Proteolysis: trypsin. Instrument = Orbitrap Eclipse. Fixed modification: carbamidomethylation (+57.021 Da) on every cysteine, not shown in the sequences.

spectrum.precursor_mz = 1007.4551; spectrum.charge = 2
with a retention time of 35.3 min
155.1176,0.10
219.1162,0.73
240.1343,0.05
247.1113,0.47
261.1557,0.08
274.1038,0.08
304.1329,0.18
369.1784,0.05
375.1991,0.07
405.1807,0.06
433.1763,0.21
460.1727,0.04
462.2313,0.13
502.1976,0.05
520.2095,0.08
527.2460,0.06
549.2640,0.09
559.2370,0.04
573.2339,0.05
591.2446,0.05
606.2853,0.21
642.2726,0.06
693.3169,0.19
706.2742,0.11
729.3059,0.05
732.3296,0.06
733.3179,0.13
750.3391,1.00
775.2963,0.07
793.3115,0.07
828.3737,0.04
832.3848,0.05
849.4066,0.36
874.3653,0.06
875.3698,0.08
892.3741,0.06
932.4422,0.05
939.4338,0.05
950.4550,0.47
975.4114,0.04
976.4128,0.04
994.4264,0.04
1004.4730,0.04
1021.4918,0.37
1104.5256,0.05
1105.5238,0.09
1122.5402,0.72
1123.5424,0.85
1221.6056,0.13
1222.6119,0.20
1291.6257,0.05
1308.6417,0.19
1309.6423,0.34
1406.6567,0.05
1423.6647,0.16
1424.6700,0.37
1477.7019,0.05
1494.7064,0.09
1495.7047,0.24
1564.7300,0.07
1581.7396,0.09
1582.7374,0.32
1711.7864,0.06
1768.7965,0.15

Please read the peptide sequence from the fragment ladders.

With m/z 1007.4551 and charge 2+, the precursor has a neutral mass of 2012.896 Da.

y ions, from the C-terminus, starting at water plus a proton (19.018):
y2 261.1557: +242.1379 = tentatively E + L/I, or K + N, order unknown
y3 375.1991: +114.0434 = N
y4 462.2313: +87.0322 = S
y5 549.2640: +87.0327 = S
y6 606.2853: +57.0213 = G
y7 693.3169: +87.0316 = S
y8 750.3391: +57.0222 = G
y9 849.4066: +99.0675 = V
y10 950.4550: +101.0484 = T
y11 1021.4918: +71.0368 = A
y12 1122.5402: +101.0484 = T
y13 1221.6056: +99.0654 = V
y14 1308.6417: +87.0361 = S
y15 1423.6647: +115.0230 = D
y16 1494.7064: +71.0417 = A
y17 1581.7396: +87.0332 = S
Subtract the last y ion from the whole peptide (MH+): 432.16 = an unresolved gap

The b ladder begins at 1.007 (a proton) and is read from the N-terminus:
b2 247.1113: +246.1040 = tentatively M(+15.99) + V, order unknown
b3 304.1329: +57.0216 = G
b4 433.1763: +129.0434 = E
b5 520.2095: +87.0332 = S
b6 591.2446: +71.0351 = A
b7 706.2742: +115.0296 = D
b8 793.3115: +87.0373 = S
b9 892.3741: +99.0626 = V

That gives [gap 246.1040]GESADSVTATVGSGSSN[gap 242.1379]; these steps do not settle the rest.

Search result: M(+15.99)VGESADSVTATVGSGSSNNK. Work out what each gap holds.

The gap of 246.1040 is M(+15.99)V, calculated 246.104.
The gap of 242.1379 is NK, calculated 242.138.
Whole peptide: calculated 2012.896 Da, measured 2012.896.

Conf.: near certain, 99%
Ions assigned: y2 261.1557 | y3 375.1991 | y4 462.2313 | y5 549.2640 | y6 606.2853 | y7 693.3169 | y8 750.3391 | y9 849.4066 | y10 950.4550 | y11 1021.4918 | y12 1122.5402 | y13 1221.6056 | y14 1308.6417 | y15 1423.6647 | y16 1494.7064 | y17 1581.7396 | b2 247.1113 | b3 304.1329 | b4 433.1763 | b5 520.2095 | b6 591.2446 | b7 706.2742 | b8 793.3115 | b9 892.3741 | y8-18 732.3296 | y8-17 733.3179 | y9-17 832.3848 | y10-18 932.4422 | y11-17 1004.4730 | y12-18 1104.5256 | y12-17 1105.5238 | y14-17 1291.6257 | b3-64 240.1343 | b4-64 369.1784 | b5-18 502.1976 | b6-64 527.2460 | b6-18 573.2339 | b7-64 642.2726 | b8-64 729.3059 | b8-18 775.2963 | b9-64 828.3737 | b9-18 874.3653 | b10-18 975.4114 | a2 219.1162 | a4 405.1807 | int(GES) 274.1038 | b10-18 13C 976.4128 | y12 13C 1123.5424